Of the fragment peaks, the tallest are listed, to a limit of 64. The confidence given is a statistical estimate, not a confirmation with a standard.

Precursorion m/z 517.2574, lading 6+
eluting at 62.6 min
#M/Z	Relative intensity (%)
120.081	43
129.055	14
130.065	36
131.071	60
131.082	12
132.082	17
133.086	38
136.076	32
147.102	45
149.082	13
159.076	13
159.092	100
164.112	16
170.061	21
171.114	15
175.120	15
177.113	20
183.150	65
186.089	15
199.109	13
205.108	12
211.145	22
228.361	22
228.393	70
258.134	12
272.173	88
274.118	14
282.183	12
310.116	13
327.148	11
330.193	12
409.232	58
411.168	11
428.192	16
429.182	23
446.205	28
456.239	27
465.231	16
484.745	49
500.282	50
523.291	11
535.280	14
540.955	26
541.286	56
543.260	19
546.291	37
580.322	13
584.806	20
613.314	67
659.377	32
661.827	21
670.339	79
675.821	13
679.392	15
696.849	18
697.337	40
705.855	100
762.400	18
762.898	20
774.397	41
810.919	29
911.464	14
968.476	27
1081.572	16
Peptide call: TPPAGVFYQGWSATPITN[Deamidated]GALGHDIHHPR
P(correct): 75%
Close rivals: TPPAGVFYQ[Deamidated]GWSATPITNGALGHDIHHPR (prob. 10%); TPPAGVFYQGWSATPITNGALGHDIHHPR isolated at M+1 (prob. 5%)
The extra dalton could be deamidation or an isotope peak.
Annotated peaks for the first candidate: 159.09 is immonium W | 272.17 is y2 | 409.23 is y3 | 541.29 is y9++ | 484.75 is y8++ | 120.08 is immonium F | 774.40 is y6 | 546.29 is y4 | 136.08 is immonium Y | 659.38 is y5 | 446.21 is int. WSAT | 968.48 is y8 | 456.24 is y7++ | 1081.57 is y9 | 171.11 is a2 | 175.12 is y1 | 911.46 is y7 | 199.11 is b2 | 310.12 is int. GHD | 330.19 is y5++ | 523.29 is b6

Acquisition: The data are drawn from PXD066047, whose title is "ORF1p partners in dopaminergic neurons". Conditions of this sample: material: differentiated dopaminergic neurons. Proteolysis: trypsin. The spectra come from Orbitrap Exploris 480, and fragmentation was by HCD.